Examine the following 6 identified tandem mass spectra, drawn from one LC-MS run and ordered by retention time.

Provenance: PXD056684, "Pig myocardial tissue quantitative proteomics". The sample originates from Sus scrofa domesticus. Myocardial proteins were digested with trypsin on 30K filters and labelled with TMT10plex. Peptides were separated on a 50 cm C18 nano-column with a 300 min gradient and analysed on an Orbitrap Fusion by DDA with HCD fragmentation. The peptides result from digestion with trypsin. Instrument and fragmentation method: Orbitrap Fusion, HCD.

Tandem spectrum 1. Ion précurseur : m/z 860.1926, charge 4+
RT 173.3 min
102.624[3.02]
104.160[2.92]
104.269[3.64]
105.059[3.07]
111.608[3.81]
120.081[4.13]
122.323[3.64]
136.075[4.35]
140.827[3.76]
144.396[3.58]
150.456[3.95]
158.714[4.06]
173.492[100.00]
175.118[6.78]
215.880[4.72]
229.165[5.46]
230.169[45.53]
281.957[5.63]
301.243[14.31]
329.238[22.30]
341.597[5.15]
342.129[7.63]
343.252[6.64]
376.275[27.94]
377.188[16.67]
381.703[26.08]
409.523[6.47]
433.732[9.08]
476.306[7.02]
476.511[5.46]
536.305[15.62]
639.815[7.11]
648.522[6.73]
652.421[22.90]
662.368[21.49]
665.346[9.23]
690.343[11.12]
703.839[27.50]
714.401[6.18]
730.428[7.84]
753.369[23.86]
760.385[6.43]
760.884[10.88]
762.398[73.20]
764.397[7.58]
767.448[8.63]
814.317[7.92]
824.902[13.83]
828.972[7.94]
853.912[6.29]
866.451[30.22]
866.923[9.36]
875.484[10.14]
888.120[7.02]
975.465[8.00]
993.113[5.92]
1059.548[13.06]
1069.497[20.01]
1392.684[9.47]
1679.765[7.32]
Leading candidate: (tmt)-DGVHDIPEDAQLETAENSSVIIIPEC(cam)K(tmt), probability 90%
Error: -0.7 ppm | Share of listed intensity explained: 47% | Order not shown by the fragments: D1-D5, P7-A10, T14-E16, N17-I22
Interpreted peaks: 376.275 y1 | 536.305 y2 | 665.346 y3 | 762.398 y4 | 381.703 y4^2 | 875.484 y5 | 753.369 b5 | 377.188 b5^2 | 866.451 b6 | 433.732 b6^2 | 639.815 b10^2 | 703.839 b11^2 | 760.385 b12^2 | 824.902 b13^2 | 975.465 b16^2 | 342.129 PED internal | 230.169 cleaved tag | 760.884 b12^2+i
Likely interfering peptide: (tmt)-VFADYEDYIK(tmt), charge 2, m/z 860.96; its peaks: 476.306 b2 | 652.421 y3 | 662.368 b4 | 767.448 y4 | 1059.548 y6 | 1069.497 b7 | 1392.684 y9

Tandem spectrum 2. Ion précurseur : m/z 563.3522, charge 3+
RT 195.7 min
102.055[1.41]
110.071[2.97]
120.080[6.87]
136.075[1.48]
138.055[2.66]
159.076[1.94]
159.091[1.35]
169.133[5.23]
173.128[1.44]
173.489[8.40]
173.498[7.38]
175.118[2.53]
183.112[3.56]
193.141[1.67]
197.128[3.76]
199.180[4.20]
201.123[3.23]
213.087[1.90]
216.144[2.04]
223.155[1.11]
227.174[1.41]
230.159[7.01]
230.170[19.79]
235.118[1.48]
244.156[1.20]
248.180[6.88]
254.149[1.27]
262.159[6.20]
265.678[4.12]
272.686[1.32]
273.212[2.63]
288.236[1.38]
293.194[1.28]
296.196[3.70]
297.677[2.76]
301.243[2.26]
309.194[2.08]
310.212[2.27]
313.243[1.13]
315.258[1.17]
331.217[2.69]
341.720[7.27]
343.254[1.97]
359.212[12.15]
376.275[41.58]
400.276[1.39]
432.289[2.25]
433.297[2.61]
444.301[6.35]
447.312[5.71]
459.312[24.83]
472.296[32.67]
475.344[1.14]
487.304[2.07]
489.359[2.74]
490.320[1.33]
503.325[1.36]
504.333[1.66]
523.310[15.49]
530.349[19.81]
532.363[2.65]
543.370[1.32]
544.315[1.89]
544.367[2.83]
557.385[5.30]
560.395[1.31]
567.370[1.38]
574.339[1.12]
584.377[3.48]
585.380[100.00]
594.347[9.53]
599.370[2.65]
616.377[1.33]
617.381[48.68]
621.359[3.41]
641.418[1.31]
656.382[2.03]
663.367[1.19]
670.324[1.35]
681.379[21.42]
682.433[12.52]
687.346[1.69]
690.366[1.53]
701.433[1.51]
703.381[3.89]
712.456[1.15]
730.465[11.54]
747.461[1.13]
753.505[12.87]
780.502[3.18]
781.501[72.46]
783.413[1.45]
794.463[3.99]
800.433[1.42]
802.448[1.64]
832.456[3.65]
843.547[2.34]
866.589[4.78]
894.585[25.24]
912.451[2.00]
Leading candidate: (tmt)-ELLPVLISAM(ox)K(tmt), probability 99%
Error: -0.7 ppm | Share of listed intensity explained: 79% | Order not shown by the fragments: none
Interpreted peaks: 376.275 y1 | 523.310 y2 | 262.159 y2^2 | 594.347 y3 | 297.677 y3^2 | 681.379 y4 | 794.463 y5 | 359.212 b1 | 472.296 b2 | 585.380 b3 | 682.433 b4 | 781.501 b5 | 894.585 b6 | 459.312 y2-CH4SO | 230.159 y2-CH4SO^2 | 530.349 y3-CH4SO | 265.678 y3-CH4SO^2 | 617.381 y4-CH4SO | 663.367 y4-H2O | 730.465 y5-CH4SO | 843.547 y6-CH4SO | 567.370 b3-H2O | 331.217 a1 | 444.301 a2 | 557.385 a3 | 753.505 a5 | 866.589 a6 | 159.076 SA internal | 169.133 PV-CO internal | 173.128 IS-CO internal | 183.112 IS-H2O internal | 197.128 PV internal | 199.180 LL-CO internal | 201.123 IS internal | 227.174 LL internal | 310.212 LPV internal | 102.055 imm(E) | 230.170 cleaved tag

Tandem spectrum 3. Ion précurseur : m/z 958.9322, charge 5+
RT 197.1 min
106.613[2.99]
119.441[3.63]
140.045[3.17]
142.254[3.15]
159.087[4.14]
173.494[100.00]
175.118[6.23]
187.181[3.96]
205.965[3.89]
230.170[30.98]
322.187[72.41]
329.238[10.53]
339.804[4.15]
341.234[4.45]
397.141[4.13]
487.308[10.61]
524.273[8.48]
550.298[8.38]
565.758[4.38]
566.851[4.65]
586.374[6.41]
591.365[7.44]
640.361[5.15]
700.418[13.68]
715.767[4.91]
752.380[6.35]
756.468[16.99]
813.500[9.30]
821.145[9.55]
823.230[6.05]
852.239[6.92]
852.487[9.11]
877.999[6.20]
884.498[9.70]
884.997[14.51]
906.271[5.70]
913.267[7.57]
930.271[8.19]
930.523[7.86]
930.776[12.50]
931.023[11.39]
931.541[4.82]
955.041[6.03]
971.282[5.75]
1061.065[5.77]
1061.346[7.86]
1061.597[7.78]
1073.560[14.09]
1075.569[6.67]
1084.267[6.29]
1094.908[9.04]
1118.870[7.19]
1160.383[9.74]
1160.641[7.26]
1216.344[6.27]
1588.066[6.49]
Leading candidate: (tmt)-VSAVNIVGQGK(tmt)PSFC(cam)TK(tmt)PITC(cam)K(tmt)DELAPPTLDLDFR, probability 90%
Error: -1.6 ppm | Share of listed intensity explained: 38% | Order not shown by the fragments: S2-A3, V7-K11, P12-K17, P18-L25, P27-D31, L32-D33
Interpreted peaks: 175.118 y1 | 322.187 y2 | 550.298 y4 | 1073.560 y9 | 329.238 b1 | 487.308 b3 | 586.374 b4 | 700.418 b5 | 813.500 b6 | 756.468 b11^2 | 821.145 b17^3 | 1216.344 b25^3 | 524.273 PPTLD internal | 230.170 cleaved tag

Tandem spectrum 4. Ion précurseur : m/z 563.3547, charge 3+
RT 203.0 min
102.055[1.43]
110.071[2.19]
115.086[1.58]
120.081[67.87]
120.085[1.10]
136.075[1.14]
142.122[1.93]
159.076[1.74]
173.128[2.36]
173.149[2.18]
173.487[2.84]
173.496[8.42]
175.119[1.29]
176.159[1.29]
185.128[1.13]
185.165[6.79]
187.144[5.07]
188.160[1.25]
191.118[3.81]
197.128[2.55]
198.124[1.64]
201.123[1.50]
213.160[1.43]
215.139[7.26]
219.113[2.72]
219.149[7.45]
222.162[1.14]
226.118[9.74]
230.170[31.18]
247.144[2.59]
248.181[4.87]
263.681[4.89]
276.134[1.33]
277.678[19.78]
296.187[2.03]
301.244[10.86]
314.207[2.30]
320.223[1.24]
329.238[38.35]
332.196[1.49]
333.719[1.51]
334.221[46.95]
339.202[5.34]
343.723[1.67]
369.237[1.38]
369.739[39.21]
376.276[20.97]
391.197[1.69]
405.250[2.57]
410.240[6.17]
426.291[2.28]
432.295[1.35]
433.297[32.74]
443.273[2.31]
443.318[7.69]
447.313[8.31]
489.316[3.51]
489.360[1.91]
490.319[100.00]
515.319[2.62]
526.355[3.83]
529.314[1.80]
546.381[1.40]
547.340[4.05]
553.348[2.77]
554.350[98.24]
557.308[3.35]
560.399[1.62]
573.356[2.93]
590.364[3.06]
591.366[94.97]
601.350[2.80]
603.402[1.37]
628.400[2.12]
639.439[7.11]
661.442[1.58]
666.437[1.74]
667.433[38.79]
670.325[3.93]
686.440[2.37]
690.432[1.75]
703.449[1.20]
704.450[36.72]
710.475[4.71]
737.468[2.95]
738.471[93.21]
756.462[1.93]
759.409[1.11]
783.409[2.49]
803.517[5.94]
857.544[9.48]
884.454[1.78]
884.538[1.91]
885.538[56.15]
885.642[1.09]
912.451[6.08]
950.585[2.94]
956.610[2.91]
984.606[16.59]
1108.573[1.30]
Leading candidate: (tmt)-VPQIAFVITGGK(tmt), probability 99%
Error: -0.9 ppm | Share of listed intensity explained: 78% | Order not shown by the fragments: none
Interpreted peaks: 376.276 y1 | 433.297 y2 | 490.319 y3 | 591.366 y4 | 296.187 y4^2 | 704.450 y5 | 803.517 y6 | 950.585 y7 | 329.238 b1 | 426.291 b2 | 554.350 b3 | 667.433 b4 | 738.471 b5 | 885.538 b6 | 984.606 b7 | 573.356 y4-H2O | 686.440 y5-H2O | 343.723 y5-H2O^2 | 301.244 a1 | 526.355 a3 | 639.439 a4 | 710.475 a5 | 857.544 a6 | 956.610 a7 | 159.076 TG internal | 185.128 IA internal | 185.165 VI-CO internal | 187.144 IT-CO internal | 191.118 AF-CO internal | 197.128 IT-H2O internal | 198.124 PQ-CO internal | 213.160 VI internal | 215.139 IT internal | 219.113 AF internal | 219.149 FV-CO internal | 226.118 PQ internal | 247.144 FV internal | 314.207 VIT internal | 332.196 IAF internal | 339.202 PQI internal | 410.240 PQIA internal | 557.308 PQIAF internal | 120.081 imm(F) | 230.170 cleaved tag

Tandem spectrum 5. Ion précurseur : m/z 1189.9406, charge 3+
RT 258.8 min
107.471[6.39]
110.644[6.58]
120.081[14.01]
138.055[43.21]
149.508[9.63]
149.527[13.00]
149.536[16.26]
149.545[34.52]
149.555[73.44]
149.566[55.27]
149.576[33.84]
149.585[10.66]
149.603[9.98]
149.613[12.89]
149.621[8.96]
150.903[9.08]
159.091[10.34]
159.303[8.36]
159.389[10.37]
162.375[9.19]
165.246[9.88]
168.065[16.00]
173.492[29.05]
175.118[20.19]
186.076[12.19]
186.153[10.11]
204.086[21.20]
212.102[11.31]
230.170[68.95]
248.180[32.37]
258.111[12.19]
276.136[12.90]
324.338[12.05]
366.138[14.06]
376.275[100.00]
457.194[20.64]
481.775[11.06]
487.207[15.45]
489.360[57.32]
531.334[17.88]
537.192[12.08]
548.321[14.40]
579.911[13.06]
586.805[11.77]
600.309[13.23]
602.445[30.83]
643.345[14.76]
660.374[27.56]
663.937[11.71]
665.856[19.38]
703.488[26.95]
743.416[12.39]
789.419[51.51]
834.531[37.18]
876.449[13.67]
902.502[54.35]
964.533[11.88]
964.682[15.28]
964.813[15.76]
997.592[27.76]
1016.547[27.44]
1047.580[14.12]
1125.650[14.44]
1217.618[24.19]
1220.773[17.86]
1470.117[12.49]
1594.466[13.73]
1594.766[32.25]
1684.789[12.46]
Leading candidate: (tmt)-TSIEELNSNIDSVSQSSSSTFQYMTLLK(tmt), probability 90%
Error: -1.9 ppm | Share of listed intensity explained: 39% | Order not shown by the fragments: T1-I3, S8-N9, I10-F21
Interpreted peaks: 376.275 y1 | 489.360 y2 | 602.445 y3 | 703.488 y4 | 834.531 y5 | 997.592 y6 | 1125.650 y7 | 531.334 b3 | 660.374 b4 | 789.419 b5 | 902.502 b6 | 1016.547 b7 | 1217.618 b9 | 120.081 imm(F) | 230.170 cleaved tag

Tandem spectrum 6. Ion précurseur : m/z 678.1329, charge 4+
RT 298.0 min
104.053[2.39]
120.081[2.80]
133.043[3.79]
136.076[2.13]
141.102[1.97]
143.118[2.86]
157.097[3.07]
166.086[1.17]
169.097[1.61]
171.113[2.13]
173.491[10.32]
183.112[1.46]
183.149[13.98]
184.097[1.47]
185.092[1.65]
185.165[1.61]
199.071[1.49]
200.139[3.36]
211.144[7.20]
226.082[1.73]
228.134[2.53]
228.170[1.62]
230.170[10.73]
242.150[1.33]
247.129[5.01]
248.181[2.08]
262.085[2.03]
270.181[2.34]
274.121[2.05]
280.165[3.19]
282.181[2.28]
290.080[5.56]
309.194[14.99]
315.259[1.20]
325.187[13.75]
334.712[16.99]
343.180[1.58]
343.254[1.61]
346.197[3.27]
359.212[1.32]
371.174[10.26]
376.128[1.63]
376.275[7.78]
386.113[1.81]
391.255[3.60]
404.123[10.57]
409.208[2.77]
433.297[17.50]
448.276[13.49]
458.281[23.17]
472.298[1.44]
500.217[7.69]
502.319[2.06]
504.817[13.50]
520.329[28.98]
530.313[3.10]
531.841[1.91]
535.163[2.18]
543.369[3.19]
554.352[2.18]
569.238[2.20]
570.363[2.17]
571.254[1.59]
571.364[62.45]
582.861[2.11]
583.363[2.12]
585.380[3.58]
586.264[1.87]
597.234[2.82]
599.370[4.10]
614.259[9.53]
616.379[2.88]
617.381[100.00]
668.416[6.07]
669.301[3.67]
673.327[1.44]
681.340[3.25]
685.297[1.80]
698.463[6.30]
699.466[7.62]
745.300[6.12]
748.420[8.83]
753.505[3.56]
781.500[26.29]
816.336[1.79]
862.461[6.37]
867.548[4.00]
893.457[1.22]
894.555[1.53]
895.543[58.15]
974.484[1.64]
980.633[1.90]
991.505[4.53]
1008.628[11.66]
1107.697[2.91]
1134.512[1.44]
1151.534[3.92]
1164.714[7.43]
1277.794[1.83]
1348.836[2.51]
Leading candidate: (tmt)-LDLPINLVGLAPLC(cam)ENMPSGK(tmt), probability 99%
Error: +0.5 ppm | Share of listed intensity explained: 79% | Order not shown by the fragments: P12-L13
Interpreted peaks: 376.275 y1 | 433.297 y2 | 520.329 y3 | 617.381 y4 | 309.194 y4^2 | 748.420 y5 | 862.461 y6 | 991.505 y7 | 1151.534 y8 | 681.340 y10^2 | 343.254 b1 | 458.281 b2 | 571.364 b3 | 668.416 b4 | 781.500 b5 | 895.543 b6 | 1008.628 b7 | 1107.697 b8 | 1164.714 b9 | 1277.794 b10 | 1348.836 b11 | 502.319 y3-H2O | 599.370 y4-H2O | 974.484 y7-NH3 | 1134.512 y8-NH3 | 315.259 a1 | 543.369 a3 | 753.505 a5 | 867.548 a6 | 980.633 a7 | 141.102 AP-CO internal | 143.118 GL-CO internal | 157.097 VG internal | 169.097 AP internal | 171.113 GL internal | 183.149 LP-CO internal | 185.092 PS internal | 200.139 IN-CO internal | 211.144 LP internal | 228.134 IN internal | 242.150 GLA internal | 262.085 C(cam)E-CO internal | 270.181 LVG internal | 274.121 LC(cam) internal | 282.181 LAP internal | 290.080 C(cam)E internal | 325.187 PIN internal | 371.174 PLC(cam) internal | 386.113 C(cam)EN-H2O internal | 404.123 C(cam)EN internal | 500.217 PLC(cam)E internal | 535.163 C(cam)ENM internal | 614.259 PLC(cam)EN internal | 745.300 PLC(cam)ENM internal | 104.053 imm(M) | 133.043 imm(C(cam)) | 230.170 cleaved tag